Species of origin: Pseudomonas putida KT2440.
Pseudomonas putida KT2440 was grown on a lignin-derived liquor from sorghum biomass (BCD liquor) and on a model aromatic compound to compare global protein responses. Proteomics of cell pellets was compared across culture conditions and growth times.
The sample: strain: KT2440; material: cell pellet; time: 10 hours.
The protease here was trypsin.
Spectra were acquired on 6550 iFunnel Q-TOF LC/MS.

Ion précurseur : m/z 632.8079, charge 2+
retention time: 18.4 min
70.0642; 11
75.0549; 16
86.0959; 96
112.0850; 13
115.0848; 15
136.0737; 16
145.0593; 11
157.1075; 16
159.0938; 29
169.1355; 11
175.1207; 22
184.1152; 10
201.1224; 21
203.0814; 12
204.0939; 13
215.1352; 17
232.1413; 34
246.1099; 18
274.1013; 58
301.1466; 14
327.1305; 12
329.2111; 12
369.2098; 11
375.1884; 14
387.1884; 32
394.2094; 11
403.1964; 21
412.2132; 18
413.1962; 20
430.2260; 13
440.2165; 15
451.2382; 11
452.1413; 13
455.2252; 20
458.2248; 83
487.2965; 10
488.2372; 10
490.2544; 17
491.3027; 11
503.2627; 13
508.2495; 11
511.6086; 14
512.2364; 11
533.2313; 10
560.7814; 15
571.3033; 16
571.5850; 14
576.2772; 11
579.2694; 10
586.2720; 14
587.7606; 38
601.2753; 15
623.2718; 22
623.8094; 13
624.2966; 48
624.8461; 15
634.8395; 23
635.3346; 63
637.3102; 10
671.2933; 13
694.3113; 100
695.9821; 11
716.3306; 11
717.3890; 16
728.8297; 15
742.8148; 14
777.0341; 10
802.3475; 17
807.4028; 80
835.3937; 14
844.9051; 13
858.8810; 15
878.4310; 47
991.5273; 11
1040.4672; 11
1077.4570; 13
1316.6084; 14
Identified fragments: 175.1207 = y1; 232.1413 = y2; 508.2495 = y4; 623.2718 = y5; 694.3113 = y6; 807.4028 = y7; 878.4310 = y8; 991.5273 = y9; 560.7814 = y10++; 145.0593 = b2; 274.1013 = b3; 387.1884 = b4; 458.2248 = b5; 571.3033 = b6; 157.1075 = y1-H2O; 440.2165 = b5-H2O; 246.1099 = a3; 430.2260 = a5; 623.8094 = parent-H2O++; 624.2966 = parent-NH3++; 86.0959 = imm. L/I; 112.0850 = imm. R-NH3
Best hit: SGELAIADEFGR
Chance of being right: 99%
Molecular formula: C54H85N15O20
Monoisotopic mass: 1263.6095 Da
Error: -6.5 ppm
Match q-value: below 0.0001
Species: Pseudomonas putida
Order taken from the database: S1-G2, E9-F10